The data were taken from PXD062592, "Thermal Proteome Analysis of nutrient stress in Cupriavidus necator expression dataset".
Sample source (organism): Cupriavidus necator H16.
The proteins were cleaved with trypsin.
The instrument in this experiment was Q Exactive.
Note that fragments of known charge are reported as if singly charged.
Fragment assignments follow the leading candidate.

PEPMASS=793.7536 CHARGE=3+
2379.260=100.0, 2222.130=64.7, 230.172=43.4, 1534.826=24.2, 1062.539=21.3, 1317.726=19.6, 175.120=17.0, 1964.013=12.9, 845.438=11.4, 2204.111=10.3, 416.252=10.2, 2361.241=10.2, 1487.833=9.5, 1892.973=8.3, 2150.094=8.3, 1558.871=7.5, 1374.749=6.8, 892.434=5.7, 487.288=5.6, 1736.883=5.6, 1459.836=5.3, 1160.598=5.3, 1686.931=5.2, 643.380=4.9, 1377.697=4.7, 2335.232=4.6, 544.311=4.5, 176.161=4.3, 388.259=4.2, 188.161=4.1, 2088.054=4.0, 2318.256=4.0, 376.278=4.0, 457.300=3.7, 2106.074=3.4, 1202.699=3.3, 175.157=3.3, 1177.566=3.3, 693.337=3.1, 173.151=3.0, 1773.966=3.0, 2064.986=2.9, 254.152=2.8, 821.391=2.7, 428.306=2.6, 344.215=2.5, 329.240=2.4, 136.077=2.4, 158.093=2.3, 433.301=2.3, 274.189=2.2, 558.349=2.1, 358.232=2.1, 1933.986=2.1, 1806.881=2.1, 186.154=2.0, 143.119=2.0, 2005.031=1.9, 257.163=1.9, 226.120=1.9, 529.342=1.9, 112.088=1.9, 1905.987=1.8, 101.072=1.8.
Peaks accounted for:
| m/z | ion |
|---|---|
| 2379.26 | parent+ |
| 230.17 | cleaved tag |
| 1534.83 | y12+ |
| 1062.54 | y10+ |
| 1317.73 | b8+ |
| 175.12 | y1+ |
| 1964.01 | y17+ |
| 845.44 | b6+ |
| 416.25 | b1+ |
| 1487.83 | b10+ |
| 1892.97 | y16+ |
| 1558.87 | b11+ |
| 1374.75 | b9+ |
| 892.43 | y8+ |
| 487.29 | b2+ |
| 1736.88 | y14+ |
| 1459.84 | a10+ |
| 1686.93 | b12+ |
| 643.38 | b4+ |
| 544.31 | b3+ |
| 388.26 | a1+ |
| 2088.05 | b16-H2O+ |
| 2106.07 | b16+ |
| 1202.70 | b7+ |
| 1177.57 | y11+ |
| 693.34 | y6+ |
| 1773.97 | b13+ |
| 821.39 | y7+ |
| 158.09 | y1-NH3+ |
| 274.19 | y2+ |
| 1933.99 | b14+ |
| 2005.03 | b15+ |
| 257.16 | y2-NH3+ |
| 112.09 | imm. R-NH3 |
| 1905.99 | a14+ |
| 101.07 | imm. Q |
Match: [TMT6plex]-WAGVSDK[TMT6plex]DGLAQSC[Carbamidomethyl]ATVR
ID confidence: 0.99
Modifications: a TMT 6/10/11-plex tag on the N-terminus, a TMT 6/10/11-plex tag on K7 and carbamidomethylation on C14; Calculated mass: 2378.2418 Da; Mass error: -1.2 ppm; Matched intensity: 69%; Bonds covered: 16 of 17; From protein: Uncharacterized protein (H16_A0992, Q0KCY6)